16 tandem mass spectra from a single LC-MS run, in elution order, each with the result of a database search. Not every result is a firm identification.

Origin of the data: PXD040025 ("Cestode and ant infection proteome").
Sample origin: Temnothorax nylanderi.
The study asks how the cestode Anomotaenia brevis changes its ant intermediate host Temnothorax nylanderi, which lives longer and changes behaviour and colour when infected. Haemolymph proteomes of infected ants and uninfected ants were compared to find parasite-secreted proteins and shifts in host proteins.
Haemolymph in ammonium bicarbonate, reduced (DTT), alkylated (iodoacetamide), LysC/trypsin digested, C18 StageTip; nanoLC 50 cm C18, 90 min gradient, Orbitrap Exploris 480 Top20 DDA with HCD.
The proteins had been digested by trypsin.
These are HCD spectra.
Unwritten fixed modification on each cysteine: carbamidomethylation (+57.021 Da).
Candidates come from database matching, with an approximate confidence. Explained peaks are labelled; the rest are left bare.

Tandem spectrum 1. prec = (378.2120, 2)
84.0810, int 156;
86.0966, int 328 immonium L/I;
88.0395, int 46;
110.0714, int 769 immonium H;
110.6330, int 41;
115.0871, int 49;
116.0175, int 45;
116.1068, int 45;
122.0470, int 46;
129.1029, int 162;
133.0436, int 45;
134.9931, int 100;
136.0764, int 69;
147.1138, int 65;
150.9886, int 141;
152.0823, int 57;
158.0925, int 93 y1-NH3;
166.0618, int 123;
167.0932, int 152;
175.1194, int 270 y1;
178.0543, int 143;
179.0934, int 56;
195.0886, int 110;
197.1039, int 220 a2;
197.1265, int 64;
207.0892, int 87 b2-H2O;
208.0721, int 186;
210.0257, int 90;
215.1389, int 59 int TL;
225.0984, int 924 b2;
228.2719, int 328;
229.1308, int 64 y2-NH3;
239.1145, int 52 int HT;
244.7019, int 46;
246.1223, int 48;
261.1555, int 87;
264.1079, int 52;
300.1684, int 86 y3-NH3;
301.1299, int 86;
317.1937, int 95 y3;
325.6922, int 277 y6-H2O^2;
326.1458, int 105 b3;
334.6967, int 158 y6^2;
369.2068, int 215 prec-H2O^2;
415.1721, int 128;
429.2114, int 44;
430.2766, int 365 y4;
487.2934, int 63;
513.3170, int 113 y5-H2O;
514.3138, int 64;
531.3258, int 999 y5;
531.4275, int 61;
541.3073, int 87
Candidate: SHTLAAR
ID confidence: 0.85
Competing matches: something unlisted (0.15)

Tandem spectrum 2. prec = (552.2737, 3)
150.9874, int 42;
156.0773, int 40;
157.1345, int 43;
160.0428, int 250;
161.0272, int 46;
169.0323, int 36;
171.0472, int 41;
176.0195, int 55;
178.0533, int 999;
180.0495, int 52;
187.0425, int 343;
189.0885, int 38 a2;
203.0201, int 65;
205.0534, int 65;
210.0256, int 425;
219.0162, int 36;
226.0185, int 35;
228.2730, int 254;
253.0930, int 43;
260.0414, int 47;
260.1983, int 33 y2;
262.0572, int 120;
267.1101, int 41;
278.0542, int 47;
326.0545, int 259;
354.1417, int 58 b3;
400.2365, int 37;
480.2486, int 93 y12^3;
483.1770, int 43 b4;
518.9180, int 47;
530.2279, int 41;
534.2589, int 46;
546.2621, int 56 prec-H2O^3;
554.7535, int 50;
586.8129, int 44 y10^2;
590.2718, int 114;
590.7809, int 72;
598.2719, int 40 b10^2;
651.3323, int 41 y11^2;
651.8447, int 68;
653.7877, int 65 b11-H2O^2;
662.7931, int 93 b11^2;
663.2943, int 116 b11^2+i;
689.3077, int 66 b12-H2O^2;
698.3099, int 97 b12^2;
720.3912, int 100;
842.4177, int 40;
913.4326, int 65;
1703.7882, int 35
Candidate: TDHEAVQREEEAIK
ID confidence: 0.85
Competing matches: something unlisted (0.15)

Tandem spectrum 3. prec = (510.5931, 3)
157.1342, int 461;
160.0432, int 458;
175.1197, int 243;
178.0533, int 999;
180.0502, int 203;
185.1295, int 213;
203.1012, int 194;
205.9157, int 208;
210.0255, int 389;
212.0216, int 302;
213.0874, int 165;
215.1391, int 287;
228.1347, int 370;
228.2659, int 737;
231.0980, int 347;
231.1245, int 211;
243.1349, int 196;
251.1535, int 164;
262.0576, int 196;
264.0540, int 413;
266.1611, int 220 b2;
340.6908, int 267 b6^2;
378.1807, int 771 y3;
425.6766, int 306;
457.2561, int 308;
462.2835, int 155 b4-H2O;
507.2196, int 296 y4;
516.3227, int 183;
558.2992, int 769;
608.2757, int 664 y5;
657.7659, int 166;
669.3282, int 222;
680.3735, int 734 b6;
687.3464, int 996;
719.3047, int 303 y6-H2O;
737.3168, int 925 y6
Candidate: KHITEALETECAK
ID confidence: 0.98

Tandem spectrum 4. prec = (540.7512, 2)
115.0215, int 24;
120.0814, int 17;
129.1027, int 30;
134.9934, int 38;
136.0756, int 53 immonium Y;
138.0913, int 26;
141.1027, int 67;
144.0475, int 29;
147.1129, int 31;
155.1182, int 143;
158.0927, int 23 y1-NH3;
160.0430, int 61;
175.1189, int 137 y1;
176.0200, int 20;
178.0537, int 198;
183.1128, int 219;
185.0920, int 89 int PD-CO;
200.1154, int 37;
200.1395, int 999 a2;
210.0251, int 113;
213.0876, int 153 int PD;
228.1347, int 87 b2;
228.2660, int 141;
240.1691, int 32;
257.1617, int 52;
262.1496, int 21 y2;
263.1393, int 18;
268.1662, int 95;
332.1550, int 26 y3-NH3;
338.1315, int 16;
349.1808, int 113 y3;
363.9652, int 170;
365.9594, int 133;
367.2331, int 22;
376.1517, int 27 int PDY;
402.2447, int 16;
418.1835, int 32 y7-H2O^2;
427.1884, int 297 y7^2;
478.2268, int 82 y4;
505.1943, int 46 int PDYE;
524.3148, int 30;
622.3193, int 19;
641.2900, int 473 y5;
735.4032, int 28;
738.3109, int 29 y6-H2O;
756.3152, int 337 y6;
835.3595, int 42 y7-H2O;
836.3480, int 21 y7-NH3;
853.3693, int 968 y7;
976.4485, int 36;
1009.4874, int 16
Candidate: NLPDYESSR
ID confidence: 0.99

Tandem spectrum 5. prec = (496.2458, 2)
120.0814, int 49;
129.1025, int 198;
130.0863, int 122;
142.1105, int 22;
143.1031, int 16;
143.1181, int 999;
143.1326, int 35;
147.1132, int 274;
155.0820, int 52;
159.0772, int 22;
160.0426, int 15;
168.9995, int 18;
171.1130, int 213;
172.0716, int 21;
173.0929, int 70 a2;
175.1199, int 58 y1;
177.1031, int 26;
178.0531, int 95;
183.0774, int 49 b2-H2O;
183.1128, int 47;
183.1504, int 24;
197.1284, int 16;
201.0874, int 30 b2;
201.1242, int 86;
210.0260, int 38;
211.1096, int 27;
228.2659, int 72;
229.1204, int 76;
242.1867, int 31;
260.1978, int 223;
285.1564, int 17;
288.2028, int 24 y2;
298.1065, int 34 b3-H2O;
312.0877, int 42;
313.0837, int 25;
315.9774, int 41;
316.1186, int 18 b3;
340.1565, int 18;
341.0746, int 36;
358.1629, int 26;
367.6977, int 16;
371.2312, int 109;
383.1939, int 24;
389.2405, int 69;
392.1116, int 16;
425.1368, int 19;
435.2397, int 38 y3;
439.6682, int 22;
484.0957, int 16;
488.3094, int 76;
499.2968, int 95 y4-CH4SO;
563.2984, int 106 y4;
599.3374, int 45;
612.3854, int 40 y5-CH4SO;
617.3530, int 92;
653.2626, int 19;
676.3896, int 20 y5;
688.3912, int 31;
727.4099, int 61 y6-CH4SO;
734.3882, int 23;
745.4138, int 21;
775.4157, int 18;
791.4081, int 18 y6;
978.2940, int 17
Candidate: EADIQM[+15.9949]LR
ID confidence: 0.90

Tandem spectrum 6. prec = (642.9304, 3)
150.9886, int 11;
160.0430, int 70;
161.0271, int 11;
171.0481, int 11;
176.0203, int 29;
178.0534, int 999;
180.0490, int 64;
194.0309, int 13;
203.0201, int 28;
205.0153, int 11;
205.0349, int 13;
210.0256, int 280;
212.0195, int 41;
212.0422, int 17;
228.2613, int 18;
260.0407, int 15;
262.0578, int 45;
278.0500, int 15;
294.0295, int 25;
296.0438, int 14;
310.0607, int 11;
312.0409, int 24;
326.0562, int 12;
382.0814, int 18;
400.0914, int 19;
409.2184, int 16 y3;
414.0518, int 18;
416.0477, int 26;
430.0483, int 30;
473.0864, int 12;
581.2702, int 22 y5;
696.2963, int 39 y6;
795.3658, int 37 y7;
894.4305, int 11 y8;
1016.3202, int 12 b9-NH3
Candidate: QTCGDHSSCVVDGDSFR
ID confidence: 0.90

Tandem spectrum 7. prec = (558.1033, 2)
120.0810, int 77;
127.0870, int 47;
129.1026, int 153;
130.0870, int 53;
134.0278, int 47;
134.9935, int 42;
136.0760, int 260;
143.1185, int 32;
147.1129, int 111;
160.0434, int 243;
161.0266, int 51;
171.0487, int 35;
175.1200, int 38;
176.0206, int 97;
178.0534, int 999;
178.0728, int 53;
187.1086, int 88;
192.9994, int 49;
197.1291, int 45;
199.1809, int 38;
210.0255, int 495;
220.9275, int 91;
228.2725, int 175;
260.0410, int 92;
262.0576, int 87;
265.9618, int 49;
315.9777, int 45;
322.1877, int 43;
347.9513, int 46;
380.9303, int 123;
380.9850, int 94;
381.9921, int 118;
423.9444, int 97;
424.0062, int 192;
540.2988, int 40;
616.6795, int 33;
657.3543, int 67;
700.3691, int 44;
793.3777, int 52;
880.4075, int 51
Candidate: none found

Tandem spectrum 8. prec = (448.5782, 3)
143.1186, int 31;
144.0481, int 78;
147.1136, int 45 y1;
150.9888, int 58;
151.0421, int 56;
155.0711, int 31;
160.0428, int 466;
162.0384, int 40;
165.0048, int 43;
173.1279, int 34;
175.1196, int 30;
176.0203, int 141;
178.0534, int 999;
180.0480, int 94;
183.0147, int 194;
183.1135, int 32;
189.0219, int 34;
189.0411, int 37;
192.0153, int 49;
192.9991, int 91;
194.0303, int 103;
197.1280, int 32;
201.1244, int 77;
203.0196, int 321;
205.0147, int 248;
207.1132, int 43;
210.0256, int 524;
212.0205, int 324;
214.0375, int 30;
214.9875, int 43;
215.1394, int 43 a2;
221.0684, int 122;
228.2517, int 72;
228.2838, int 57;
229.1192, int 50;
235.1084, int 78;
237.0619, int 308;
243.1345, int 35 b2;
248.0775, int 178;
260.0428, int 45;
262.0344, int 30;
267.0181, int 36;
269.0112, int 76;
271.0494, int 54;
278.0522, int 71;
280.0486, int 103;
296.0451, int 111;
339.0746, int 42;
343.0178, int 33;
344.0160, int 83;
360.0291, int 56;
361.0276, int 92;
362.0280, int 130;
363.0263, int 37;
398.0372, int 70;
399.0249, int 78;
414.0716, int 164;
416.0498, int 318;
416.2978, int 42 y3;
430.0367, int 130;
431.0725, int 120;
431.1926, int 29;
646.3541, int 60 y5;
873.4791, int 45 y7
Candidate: IEVENIDDIRK
ID confidence: 0.50
Competing matches: something unlisted (0.50)

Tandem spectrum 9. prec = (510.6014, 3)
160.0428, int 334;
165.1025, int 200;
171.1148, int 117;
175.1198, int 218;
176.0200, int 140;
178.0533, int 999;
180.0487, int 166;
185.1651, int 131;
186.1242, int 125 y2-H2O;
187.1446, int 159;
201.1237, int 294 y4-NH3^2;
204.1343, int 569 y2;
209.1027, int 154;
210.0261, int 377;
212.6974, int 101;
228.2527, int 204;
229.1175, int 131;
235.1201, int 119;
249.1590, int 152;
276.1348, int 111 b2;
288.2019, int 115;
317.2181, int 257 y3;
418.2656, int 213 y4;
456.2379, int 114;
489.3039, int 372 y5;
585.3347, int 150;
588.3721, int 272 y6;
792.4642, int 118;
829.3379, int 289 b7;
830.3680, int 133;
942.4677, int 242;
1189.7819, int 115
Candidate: FQAHCANIVATLGK
ID confidence: 0.99

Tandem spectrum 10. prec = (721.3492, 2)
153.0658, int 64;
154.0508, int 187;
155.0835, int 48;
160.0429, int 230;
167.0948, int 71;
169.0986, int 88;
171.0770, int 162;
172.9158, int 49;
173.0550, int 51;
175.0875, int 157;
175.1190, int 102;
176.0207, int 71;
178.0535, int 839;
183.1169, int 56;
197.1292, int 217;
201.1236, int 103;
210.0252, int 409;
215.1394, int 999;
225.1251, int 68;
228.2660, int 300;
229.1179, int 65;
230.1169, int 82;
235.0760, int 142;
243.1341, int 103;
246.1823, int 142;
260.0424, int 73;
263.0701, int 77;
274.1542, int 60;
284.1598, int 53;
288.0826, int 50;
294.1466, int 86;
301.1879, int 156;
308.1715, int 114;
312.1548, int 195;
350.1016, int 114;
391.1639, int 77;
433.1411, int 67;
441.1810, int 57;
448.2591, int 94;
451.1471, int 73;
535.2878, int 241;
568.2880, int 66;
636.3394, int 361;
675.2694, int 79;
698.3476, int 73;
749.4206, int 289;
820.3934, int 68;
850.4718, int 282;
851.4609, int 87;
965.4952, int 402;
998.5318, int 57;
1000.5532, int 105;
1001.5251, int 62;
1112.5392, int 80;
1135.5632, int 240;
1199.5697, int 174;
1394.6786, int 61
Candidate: none found

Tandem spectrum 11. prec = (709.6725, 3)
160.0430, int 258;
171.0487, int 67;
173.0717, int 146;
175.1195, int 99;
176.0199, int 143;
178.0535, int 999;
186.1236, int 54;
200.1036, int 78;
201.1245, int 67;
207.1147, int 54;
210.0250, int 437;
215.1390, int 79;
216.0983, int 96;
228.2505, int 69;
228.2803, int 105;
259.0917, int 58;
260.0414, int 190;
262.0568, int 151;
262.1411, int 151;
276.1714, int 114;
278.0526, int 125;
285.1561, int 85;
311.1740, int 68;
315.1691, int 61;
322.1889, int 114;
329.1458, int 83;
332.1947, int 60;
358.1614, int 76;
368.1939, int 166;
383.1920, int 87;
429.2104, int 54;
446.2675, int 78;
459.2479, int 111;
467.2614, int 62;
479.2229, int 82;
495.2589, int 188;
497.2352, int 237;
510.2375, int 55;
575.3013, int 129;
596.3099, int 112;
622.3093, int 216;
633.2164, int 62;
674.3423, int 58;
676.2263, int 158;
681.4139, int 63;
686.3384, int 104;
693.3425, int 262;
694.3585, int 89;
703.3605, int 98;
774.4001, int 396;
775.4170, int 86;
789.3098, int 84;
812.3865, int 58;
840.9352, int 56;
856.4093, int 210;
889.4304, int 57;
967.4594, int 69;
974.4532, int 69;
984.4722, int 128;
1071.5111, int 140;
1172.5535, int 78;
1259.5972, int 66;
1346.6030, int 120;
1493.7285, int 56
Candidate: none found

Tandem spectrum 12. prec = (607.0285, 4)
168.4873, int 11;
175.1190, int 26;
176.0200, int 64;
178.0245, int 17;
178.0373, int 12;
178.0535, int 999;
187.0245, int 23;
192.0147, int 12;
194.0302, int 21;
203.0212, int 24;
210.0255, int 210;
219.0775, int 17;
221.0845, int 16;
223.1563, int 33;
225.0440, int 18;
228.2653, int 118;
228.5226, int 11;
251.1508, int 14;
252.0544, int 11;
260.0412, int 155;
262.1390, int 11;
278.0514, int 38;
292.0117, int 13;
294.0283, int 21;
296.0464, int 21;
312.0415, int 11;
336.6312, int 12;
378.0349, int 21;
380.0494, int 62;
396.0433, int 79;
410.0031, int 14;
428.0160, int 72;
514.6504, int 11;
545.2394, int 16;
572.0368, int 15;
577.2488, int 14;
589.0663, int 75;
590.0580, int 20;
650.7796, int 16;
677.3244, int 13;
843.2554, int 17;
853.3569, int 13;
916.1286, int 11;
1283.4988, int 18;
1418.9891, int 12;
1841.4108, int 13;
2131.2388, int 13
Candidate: unknown

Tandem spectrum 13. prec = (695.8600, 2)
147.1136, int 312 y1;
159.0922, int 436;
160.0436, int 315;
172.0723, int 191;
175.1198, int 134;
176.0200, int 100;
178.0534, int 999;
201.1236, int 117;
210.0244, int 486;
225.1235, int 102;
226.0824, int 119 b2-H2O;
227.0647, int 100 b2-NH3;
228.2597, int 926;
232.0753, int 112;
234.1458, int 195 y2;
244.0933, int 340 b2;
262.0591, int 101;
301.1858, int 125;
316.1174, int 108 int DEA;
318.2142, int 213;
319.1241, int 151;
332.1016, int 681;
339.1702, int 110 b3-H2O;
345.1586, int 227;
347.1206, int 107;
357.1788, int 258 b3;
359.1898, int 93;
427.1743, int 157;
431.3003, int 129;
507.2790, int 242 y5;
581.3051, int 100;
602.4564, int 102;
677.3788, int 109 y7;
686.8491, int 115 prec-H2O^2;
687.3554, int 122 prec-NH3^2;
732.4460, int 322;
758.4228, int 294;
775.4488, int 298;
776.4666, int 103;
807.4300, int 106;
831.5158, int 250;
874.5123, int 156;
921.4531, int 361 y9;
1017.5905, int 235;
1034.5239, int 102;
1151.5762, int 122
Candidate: QDLIDEAVSSVSK
ID confidence: 0.95

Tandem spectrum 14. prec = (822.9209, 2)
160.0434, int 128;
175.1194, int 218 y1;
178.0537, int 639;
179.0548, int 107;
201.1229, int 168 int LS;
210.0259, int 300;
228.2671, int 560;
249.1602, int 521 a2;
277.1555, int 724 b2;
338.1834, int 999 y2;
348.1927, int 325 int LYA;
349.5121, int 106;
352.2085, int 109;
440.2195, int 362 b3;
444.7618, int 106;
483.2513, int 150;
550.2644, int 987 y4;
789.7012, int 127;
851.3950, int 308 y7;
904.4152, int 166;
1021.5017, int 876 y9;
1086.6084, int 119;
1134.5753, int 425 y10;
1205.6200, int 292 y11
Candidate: YLYAIGLSVDPDYR
ID confidence: 0.99

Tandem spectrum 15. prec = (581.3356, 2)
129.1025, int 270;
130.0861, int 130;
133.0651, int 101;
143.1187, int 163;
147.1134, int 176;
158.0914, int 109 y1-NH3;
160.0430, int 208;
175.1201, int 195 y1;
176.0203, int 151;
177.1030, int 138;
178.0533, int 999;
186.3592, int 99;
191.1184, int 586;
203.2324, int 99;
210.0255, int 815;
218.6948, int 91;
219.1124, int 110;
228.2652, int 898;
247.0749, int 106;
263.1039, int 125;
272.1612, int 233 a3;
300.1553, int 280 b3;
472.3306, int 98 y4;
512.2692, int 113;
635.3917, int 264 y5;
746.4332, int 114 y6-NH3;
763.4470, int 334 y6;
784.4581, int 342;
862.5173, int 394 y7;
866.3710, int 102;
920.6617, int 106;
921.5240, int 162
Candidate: [+42.0106]-SGIVQYVVVR
ID confidence: 0.90

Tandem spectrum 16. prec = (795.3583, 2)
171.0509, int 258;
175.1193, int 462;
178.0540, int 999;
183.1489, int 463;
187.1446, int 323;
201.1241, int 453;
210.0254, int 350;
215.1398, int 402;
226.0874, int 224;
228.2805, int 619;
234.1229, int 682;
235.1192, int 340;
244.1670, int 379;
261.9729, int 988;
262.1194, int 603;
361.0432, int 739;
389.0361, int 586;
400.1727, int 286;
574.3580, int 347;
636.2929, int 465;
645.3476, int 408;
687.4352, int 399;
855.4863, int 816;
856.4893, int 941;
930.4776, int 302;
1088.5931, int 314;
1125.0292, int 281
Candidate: none found